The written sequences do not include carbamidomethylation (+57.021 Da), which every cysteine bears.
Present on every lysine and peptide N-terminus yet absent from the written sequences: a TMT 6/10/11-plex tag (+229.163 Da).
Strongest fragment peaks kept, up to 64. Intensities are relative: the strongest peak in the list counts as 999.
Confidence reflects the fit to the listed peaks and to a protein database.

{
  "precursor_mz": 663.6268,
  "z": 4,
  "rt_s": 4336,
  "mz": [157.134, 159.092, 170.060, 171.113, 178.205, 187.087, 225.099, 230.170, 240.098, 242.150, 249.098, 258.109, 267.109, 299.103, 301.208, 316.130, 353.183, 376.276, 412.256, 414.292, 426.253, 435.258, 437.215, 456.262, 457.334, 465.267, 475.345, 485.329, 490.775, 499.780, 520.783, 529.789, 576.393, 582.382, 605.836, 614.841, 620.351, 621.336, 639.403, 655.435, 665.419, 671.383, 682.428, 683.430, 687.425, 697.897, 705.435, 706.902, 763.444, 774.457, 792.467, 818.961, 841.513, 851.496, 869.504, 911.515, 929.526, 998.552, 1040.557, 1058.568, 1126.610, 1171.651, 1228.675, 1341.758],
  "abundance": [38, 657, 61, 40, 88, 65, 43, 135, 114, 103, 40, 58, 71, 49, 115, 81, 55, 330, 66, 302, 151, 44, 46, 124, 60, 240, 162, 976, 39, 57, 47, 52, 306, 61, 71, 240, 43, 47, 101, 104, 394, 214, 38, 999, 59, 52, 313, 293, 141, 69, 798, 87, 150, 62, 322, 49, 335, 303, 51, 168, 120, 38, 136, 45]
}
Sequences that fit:
1. ALAPTWEQLALGLEHSETVK - near certain
Modifications: only the fixed ones; Molecular formula: C115[13C]8H197N27[15N]2O35; Monoisotopic mass: 2650.4736 Da; Bond coverage: 19 of 19; Protein: Thioredoxin domain-containing protein 5 (Txndc5, Q91W90); Stretches of unproven order: none
Assignments: [(159.092, "imm(W)"), (171.113, "int(LG)"), (225.099, "int(HS)"), (230.170, "intact tag"), (240.098, "int(EQ-H2O)"), (242.150, "int(QL)"), (249.098, "int(EH-H2O)"), (258.109, "int(EQ)"), (267.109, "int(EH)"), (301.208, "b1"), (316.130, "int(WE)"), (376.276, "y1"), (414.292, "b2"), (437.215, "int(GLEH)"), (456.262, "y6-H2O 2+"), (457.334, "a3"), (465.267, "y6 2+"), (475.345, "y2"), (485.329, "b3"), (520.783, "y7-H2O 2+"), (529.789, "y7 2+"), (576.393, "y3"), (582.382, "b4"), (605.836, "y9-H2O 2+"), (614.841, "y9 2+"), (655.435, "a5"), (665.419, "b5-H2O"), (671.383, "y10 2+"), (683.430, "b5"), (687.425, "y4-H2O"), (697.897, "y11-H2O 2+"), (705.435, "y4"), (706.902, "y11 2+"), (763.444, "y12 2+"), (774.457, "y5-H2O"), (792.467, "y5"), (818.961, "y13-NH3 2+"), (841.513, "a6"), (851.496, "b6-H2O"), (869.504, "b6"), (911.515, "y6-H2O"), (929.526, "y6"), (998.552, "b7"), (1040.557, "y7-H2O"), (1058.568, "y7"), (1126.610, "b8"), (1171.651, "y8"), (1228.675, "y9"), (1341.758, "y10")]

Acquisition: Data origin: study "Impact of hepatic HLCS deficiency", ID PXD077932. Sample: Mus musculus. Recorded for this sample: run type: fraction series; material: liver; genotype: Hlcs floxed; time: 24 h fasted; tmt mix: eGFP-injected control and iCre-injected Hlcs liver knockout; fraction: 8. Digestion was done with trypsin. Spectra were acquired by HCD fragmentation; the instrument was Orbitrap Fusion Lumos.